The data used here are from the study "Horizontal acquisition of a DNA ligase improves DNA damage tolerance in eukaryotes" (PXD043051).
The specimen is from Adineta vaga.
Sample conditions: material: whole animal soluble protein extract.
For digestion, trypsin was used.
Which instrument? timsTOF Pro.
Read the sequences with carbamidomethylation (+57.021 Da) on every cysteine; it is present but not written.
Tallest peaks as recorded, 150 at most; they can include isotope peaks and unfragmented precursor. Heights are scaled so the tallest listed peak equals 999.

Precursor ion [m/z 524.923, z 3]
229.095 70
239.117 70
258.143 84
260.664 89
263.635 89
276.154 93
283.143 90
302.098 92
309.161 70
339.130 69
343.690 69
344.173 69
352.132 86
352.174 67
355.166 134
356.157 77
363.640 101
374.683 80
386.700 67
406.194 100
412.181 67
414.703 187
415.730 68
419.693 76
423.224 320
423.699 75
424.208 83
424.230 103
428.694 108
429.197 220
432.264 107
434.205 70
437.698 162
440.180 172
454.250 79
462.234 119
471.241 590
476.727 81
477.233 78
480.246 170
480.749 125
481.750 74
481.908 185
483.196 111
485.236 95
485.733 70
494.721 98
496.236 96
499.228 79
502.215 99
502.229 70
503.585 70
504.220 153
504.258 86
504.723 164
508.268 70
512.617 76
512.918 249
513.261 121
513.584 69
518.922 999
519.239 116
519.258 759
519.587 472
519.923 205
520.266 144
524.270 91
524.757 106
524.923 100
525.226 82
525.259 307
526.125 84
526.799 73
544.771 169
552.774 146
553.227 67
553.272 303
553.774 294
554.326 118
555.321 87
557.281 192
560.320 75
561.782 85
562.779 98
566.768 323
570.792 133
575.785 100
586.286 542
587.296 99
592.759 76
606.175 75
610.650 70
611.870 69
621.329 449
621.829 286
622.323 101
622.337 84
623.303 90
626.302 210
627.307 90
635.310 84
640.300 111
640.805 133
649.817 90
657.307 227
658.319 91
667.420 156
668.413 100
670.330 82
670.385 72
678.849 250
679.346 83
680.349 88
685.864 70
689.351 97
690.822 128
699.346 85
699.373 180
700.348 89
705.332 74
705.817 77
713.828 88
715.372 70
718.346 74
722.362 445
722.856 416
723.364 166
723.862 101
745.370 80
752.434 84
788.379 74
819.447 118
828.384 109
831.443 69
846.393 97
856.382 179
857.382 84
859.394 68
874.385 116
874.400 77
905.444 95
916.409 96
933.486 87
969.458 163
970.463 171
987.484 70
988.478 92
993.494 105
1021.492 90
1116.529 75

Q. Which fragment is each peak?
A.
276.15	y2+ +EK
423.22	y3+ +F
586.29	y4+ +Y
699.37	y5+ +I
414.70	y6++ +E
557.28	y8++ +RE
621.33	y9++ +K
678.85	y10++ +D
722.36	y11++ +S
481.91	y11+++
874.39	b7+
437.70	b7++
987.48	b8+ +I
713.83	b11++ +YFE
258.14	y2-H2O+
406.19	y3-NH3+
670.33	y10-NH3++
856.38	b7-H2O+
428.69	b7-H2O++
969.46	b8-H2O+
485.24	b8-H2O++
566.77	b9-H2O++
640.30	b10-H2O++
846.39	a7+
518.92	parent-H2O+++
519.24	parent-NH3+++
524.92	parent+++
440.18	internal YFE
424.23	y3+ isotope
519.26	parent-H2O+++ isotope
519.59	parent-H2O+++ 2nd isotope
519.92	parent-H2O+++ 3rd isotope
621.83	y9++ isotope
622.34	y9++ 2nd isotope
640.81	b10-H2O++ isotope
679.35	y10++ isotope
857.38	b7-H2O+ isotope
970.46	b8-H2O+ isotope

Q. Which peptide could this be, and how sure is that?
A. ESDKREEIYFEK (near certain)